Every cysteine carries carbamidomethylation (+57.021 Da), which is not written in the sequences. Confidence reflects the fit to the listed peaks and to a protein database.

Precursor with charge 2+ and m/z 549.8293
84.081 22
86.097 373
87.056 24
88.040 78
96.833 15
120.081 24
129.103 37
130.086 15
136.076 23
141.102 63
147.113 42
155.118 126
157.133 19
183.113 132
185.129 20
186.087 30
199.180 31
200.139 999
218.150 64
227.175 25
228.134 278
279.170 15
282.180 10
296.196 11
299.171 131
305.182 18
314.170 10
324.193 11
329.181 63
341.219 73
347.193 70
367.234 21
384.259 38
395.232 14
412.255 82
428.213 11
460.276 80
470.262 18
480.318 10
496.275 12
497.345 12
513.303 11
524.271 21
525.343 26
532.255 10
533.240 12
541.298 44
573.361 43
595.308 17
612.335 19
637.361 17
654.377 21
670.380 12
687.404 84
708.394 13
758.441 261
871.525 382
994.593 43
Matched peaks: 147.113 [y1]; 218.150 [y2]; 347.193 [y3]; 460.276 [y4]; 573.361 [y5]; 687.404 [y6]; 758.441 [y7]; 871.525 [y8]; 228.134 [b2]; 341.219 [b3]; 412.255 [b4]; 129.103 [y1-H2O]; 130.086 [y1-NH3]; 329.181 [y3-H2O]; 670.380 [y6-NH3]; 324.193 [b3-NH3]; 395.232 [b4-NH3]; 87.056 [a1]; 200.139 [a2]; 384.259 [a4]; 157.133 [int. IA-CO]; 185.129 [int. IA]; 186.087 [int. AN]; 199.180 [int. II-CO]; 227.175 [int. II]; 299.171 [int. IAN]; 314.170 [int. LEA]; 470.262 [int. NLLE]; 84.081 [imm K-NH3]; 86.097 [imm L/I]
Proposed peptides:
1. NIIANLLEAK, very high
PTMs: none
Elemental formula: C49H87N13O15
Intensity explained: 80%
Bonds covered: 8 of 9
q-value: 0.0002
From protein: DUF4301 domain-containing protein (PBR_1929, D8DWA1)
Location: 143-152
Measured neutral mass: 1097.644 Da

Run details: The sample was sourced from Segatella baroniae B14. Prevotella bryantii B14 was grown anaerobically with or without monensin (ethanol vehicle control) and sampled over 72 h for label-free proteomics. The design compares monensin-treated and control cultures across time points, with triplicate cultures. Conditions of this sample: strain: B14; material: cells; medium: M2-B. The peptides result from digestion with trypsin. The instrument was Q Exactive HF, and the fragmentation method was HCD.